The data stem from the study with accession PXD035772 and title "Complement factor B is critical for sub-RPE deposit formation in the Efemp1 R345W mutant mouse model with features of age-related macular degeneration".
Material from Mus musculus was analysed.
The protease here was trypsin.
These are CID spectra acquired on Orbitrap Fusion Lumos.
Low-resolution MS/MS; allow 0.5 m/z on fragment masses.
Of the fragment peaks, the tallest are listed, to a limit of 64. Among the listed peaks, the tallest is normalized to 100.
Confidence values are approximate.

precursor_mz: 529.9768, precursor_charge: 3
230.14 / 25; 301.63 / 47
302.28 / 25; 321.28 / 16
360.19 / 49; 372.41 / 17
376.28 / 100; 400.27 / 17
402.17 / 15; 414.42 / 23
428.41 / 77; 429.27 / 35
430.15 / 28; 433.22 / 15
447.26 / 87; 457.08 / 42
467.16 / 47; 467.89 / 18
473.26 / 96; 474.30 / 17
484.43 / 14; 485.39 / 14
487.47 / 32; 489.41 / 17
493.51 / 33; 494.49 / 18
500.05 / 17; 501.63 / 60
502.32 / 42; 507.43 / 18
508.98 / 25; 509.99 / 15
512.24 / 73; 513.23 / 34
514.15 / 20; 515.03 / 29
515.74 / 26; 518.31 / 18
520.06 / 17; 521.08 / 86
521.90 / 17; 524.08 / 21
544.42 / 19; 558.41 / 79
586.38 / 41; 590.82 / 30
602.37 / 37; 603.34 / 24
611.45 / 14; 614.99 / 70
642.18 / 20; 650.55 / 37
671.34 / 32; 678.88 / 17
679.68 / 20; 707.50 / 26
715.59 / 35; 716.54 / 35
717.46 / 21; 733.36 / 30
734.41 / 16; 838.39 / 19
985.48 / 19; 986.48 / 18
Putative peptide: [TMT6plex]-RSPVGEFLLAGGR
Confidence: near certain, 99%
Modifications: a TMT 6/10/11-plex tag on the N-terminus | Calculated monoisotopic mass: 1586.9096 Da | Precursor mass error: -0.6 ppm | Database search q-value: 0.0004 | Source protein: Tuberin (Tsc2, Q61037) | Residues: 1044-1056 | Organism: Mus musculus | Precursor neutral mass: 1586.909 Da | Order not fixed by the main ion series: R1-E6
Ion assignments:
230.14 / 25 (n/a); 301.63 / 47 (n/a)
302.28 / 25 (n/a); 321.28 / 16 (n/a)
360.19 / 49 (y4); 372.41 / 17 (n/a)
376.28 / 100 (n/a); 400.27 / 17 (n/a)
402.17 / 15 (n/a); 414.42 / 23 (n/a)
428.41 / 77 (b6²⁺); 429.27 / 35 (n/a)
430.15 / 28 (n/a); 433.22 / 15 (n/a)
447.26 / 87 (n/a); 457.08 / 42 (n/a)
467.16 / 47 (n/a); 467.89 / 18 (n/a)
473.26 / 96 (y5 or b2); 474.30 / 17 (n/a)
484.43 / 14 (n/a); 485.39 / 14 (n/a)
487.47 / 32 (n/a); 489.41 / 17 (n/a)
493.51 / 33 (n/a); 494.49 / 18 (n/a)
500.05 / 17 (n/a); 501.63 / 60 (b7²⁺)
502.32 / 42 (n/a); 507.43 / 18 (n/a)
508.98 / 25 (n/a); 509.99 / 15 (n/a)
512.24 / 73 (n/a); 513.23 / 34 (n/a)
514.15 / 20 (n/a); 515.03 / 29 (n/a)
515.74 / 26 (n/a); 518.31 / 18 (n/a)
520.06 / 17 (n/a); 521.08 / 86 (n/a)
521.90 / 17 (n/a); 524.08 / 21 (precursor-H2O³⁺)
544.42 / 19 (n/a); 558.41 / 79 (y11²⁺ or b8²⁺)
586.38 / 41 (y6); 590.82 / 30 (n/a)
602.37 / 37 (n/a); 603.34 / 24 (n/a)
611.45 / 14 (n/a); 614.99 / 70 (b9²⁺)
642.18 / 20 (n/a); 650.55 / 37 (b10²⁺)
671.34 / 32 (n/a); 678.88 / 17 (b11²⁺)
679.68 / 20 (n/a); 707.50 / 26 (b12²⁺)
715.59 / 35 (n/a); 716.54 / 35 (n/a)
717.46 / 21 (n/a); 733.36 / 30 (y7)
734.41 / 16 (y7 13C); 838.39 / 19 (n/a)
985.48 / 19 (n/a); 986.48 / 18 (n/a)